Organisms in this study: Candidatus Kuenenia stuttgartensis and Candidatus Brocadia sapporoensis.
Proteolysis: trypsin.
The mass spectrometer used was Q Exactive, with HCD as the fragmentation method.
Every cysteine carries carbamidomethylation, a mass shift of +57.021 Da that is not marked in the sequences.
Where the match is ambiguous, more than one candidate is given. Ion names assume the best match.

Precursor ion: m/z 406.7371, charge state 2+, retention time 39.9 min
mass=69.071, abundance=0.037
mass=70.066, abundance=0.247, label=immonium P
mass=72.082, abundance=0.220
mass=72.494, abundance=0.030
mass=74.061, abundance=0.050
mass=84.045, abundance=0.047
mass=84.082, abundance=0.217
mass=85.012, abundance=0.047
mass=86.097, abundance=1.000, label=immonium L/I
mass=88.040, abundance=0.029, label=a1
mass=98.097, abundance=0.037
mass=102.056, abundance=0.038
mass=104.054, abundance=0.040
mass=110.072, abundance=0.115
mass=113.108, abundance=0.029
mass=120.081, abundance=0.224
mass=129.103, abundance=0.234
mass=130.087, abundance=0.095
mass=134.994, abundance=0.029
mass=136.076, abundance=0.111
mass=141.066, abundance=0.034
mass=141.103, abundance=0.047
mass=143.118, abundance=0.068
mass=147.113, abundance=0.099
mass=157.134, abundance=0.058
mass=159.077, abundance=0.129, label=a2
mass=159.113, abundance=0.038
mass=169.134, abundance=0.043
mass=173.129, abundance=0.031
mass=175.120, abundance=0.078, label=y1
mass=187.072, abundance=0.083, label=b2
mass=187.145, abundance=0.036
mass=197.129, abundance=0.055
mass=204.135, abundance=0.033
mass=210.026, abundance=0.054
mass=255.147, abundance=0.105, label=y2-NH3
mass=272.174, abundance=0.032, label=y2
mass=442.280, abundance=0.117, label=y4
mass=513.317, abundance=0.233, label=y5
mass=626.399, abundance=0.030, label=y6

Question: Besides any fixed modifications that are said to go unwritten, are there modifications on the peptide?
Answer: The answer is no.

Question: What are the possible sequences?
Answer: {"DAIAGLPR": 0.99}

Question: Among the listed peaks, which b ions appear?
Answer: b2.